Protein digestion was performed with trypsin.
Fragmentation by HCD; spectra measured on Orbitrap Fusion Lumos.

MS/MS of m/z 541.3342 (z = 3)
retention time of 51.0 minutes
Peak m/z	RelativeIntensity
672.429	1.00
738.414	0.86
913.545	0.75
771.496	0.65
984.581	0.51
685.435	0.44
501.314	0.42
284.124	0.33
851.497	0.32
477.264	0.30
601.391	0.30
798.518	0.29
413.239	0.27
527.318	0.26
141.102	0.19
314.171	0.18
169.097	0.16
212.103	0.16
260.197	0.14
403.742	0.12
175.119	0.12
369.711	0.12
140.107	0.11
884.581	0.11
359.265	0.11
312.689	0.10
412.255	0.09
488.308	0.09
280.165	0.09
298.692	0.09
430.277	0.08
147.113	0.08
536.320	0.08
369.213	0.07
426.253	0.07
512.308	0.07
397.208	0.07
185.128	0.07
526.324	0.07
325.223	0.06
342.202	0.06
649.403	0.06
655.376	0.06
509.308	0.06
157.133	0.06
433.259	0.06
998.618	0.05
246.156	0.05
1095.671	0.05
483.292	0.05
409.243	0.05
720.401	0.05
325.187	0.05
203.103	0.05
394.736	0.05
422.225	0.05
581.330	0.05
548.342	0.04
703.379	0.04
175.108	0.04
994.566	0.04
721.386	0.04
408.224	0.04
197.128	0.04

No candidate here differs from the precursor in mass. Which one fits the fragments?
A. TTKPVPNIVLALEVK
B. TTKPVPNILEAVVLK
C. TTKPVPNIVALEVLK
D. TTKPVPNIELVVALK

It is C, TTKPVPNIVALEVLK.

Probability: 0.99
Peak annotations: 147.113 [y1], 157.133 [AL-CO internal], 175.108 [a2], 185.128 [AL internal], 197.128 [PV internal], 203.103 [b2], 212.103 [PN internal], 260.197 [y2], 312.689 [b6++], 314.171 [b3-NH3], 325.187 [PNI internal], 325.223 [KPV internal], 342.202 [LEV internal], 359.265 [y3], 369.711 [b7++], 408.224 [PVPN internal], 413.239 [VALE internal], 426.253 [b8++], 488.308 [y4], 509.308 [b5-H2O], 527.318 [b5], 548.342 [y10++], 601.391 [y5], 672.429 [y6], 720.401 [b7-H2O], 721.386 [b7-NH3], 738.414 [b7], 771.496 [y7], 851.497 [b8], 884.581 [y8], 998.618 [y9], 1095.671 [y10]